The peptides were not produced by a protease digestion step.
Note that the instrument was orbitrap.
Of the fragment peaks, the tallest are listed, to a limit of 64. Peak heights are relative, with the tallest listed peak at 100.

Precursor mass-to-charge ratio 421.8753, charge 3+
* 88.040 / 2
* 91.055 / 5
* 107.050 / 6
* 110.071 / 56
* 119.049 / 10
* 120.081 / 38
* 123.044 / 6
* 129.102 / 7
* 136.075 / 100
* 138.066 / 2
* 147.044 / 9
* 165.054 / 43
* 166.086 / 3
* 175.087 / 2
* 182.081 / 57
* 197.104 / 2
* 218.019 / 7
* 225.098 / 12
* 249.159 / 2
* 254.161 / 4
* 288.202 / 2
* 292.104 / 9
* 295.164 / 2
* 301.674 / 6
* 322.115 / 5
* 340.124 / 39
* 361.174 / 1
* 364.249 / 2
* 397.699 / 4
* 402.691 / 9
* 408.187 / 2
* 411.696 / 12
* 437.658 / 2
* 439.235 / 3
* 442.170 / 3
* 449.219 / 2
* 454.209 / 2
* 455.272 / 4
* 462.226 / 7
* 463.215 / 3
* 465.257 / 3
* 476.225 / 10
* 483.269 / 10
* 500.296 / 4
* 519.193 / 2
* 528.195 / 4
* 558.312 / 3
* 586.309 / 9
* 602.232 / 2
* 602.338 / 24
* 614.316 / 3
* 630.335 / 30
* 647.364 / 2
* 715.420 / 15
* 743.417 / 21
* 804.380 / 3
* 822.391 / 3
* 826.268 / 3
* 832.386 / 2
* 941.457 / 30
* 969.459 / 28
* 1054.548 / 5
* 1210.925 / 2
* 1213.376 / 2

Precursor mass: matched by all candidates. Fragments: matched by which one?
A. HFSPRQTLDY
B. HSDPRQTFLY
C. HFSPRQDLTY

HSDPRQTFLY, option B.

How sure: very strong
Ion assignments:
mz,ion
182.08,y1
295.16,y2
225.10,b2
340.12,b3
361.17,b6^2+
822.39,b7
411.70,b7^2+
969.46,b8
322.12,b3-H2O
804.38,b7-H2O
402.69,b7-H2O^2+
476.23,b8-H2O^2+
197.10,a2
941.46,a8
254.16,int. PR
483.27,int. PRQT
630.34,int. PRQTF
743.42,int. PRQTFL
88.04,imm. D
110.07,imm. H
120.08,imm. F
136.08,imm. Y